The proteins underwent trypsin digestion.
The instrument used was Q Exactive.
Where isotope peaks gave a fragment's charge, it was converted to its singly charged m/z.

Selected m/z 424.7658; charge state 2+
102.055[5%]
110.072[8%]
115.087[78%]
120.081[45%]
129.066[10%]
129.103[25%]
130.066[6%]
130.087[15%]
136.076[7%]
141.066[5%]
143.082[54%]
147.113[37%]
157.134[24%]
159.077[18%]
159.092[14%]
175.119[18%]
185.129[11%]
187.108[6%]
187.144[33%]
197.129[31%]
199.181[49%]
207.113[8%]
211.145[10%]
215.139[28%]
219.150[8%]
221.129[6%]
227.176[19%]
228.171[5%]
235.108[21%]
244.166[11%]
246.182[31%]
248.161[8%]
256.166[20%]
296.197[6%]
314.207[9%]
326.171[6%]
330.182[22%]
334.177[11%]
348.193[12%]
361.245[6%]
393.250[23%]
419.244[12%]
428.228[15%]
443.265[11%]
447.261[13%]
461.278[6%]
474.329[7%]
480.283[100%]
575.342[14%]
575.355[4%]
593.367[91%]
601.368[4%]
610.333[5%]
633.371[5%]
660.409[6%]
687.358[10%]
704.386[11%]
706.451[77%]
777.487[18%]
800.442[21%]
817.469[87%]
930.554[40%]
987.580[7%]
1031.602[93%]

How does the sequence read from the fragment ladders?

The neutral mass is 847.517 Da for the 2+ precursor at m/z 424.7658.

Reading from the C-terminal end, the y series starts at water plus a proton (19.018):
y1 147.113: +128.095 = K
y2 246.182: +99.069 = V
y3 393.250: +147.068 = F
y4 480.283: +87.033 = S
y5 593.367: +113.084 = L/I
y6 706.451: +113.084 = L/I
y7 777.487: +71.036 = A
The gap from the last y ion to the whole peptide (MH+) is 71.04, which corresponds to A

b series, reading in from the N-terminus, initial value a proton (1.007):
b2 143.082: +142.075 = perhaps A + A
b3 256.166: +113.084 = L/I

Matched to AALISFVK, 847.517 Da calc. These steps cannot tell L from I.

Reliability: 99%
Peak assignments: y1 at 147.113, y2 at 246.182, y3 at 393.250, y4 at 480.283, y5 at 593.367, y6 at 706.451, y7 at 777.487, b2 at 143.082, b3 at 256.166, y1-18 at 129.103, y1-17 at 130.087, y5-18 at 575.355, a2 at 115.087, a3 at 228.171, internal AL-28 at 157.134, internal AL at 185.129, internal LI-28 at 199.181, internal SF-28 at 207.113, internal LI at 227.176, internal SF at 235.108, internal LIS-18 at 296.197, internal LIS at 314.207, internal ISF-18 at 330.182, internal SFV at 334.177, internal ISF at 348.193, internal ISFV at 447.261, internal LISF at 461.278, immonium F at 120.081